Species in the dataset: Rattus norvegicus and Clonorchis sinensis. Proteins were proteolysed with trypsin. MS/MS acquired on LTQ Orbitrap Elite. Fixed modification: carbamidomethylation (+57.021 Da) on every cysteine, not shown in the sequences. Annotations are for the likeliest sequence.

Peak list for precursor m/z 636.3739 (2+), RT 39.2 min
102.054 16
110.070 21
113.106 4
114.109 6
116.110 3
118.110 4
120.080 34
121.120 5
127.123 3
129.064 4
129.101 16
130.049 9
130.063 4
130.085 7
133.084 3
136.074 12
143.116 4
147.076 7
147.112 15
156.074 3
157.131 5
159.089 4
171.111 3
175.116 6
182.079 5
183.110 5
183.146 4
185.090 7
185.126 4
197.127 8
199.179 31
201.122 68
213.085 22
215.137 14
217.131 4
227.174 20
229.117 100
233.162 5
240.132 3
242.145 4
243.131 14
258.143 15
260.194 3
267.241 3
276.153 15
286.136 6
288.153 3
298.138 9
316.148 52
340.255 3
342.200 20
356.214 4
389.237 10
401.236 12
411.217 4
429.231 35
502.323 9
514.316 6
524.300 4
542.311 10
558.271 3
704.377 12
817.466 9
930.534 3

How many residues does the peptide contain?
It contains 11 residues.

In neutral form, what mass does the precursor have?
1270.733 Da, where the mass equals 2 times (m/z − 1.00728).

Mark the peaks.
147.112: y_1 +K
276.153: y_2 +E
389.237: y_3 +I
502.323: y_4 +L
704.377: y_6 +SD
817.466: y_7 +I
229.117: b_2 +VE
342.200: b_3 +L
129.101: y_1-18
130.085: y_1-17
258.143: y_2-18
201.122: a_2
298.138: internal-ISD-18
316.148: internal-ISD
340.255: internal-LII
356.214: internal-ELI
429.231: internal-IISD
102.054: immonium E

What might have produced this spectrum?
VELIISDLIEK [99%]

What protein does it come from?
Twitchin (CLF_103300, G7Y9I5, Clonorchis sinensis), residues 378 to 388 (not unique: other genes encoding it, 1).

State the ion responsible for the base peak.
That peak, m/z 229.117, is b_2: the first 2 residues (VE), charge 1+.